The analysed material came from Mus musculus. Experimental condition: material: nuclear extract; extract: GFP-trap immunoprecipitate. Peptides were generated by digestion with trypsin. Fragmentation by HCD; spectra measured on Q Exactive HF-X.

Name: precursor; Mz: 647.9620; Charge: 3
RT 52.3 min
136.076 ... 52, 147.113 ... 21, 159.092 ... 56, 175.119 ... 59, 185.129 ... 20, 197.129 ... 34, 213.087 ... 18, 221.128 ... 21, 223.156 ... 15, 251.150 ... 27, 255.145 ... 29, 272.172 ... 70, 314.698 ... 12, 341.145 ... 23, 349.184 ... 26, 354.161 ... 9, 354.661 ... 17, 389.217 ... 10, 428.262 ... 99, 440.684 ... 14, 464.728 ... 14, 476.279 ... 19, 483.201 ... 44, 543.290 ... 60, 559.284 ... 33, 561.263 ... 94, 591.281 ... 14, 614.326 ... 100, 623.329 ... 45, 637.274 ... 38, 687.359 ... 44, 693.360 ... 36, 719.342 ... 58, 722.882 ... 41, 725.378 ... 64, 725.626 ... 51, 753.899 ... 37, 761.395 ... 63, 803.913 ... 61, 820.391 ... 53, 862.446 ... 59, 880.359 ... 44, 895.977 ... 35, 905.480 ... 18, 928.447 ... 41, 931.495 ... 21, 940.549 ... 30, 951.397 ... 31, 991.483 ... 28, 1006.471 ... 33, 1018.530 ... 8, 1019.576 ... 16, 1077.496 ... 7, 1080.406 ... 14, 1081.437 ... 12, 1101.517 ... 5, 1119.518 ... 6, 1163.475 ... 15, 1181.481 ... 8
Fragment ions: y(1) at 175.119, y(2) at 272.172, y(4) at 428.262, y(5) at 543.290, y(6) at 614.326, y(7) at 761.395, y(8) at 862.446, y(9) at 991.483, b(2) at 251.150, b(3) at 354.161, b(4) at 483.201, b(6) at 637.274, b(7)(2+) at 354.661, b(9) at 880.359, b(9)(2+) at 440.684, b(10) at 951.397, b(12) at 1181.481, y(2)-NH3 at 255.145, b(12)-H2O at 1163.475, a(2) at 223.156, int. VP at 197.129, int. PGAD at 341.145
Call: HLCEPGADGAETFADGVPR
Match probability: 0.99
Mods: none
Molecular formula: C82H124N24O29S
Theoretical neutral mass: 1940.8687 Da
Error: -2.3 ppm
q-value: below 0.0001
Measured neutral mass: 1940.864 Da
Residues whose order the peaks leave open: H1-L2, P5-G6, D8-G9, G16-V17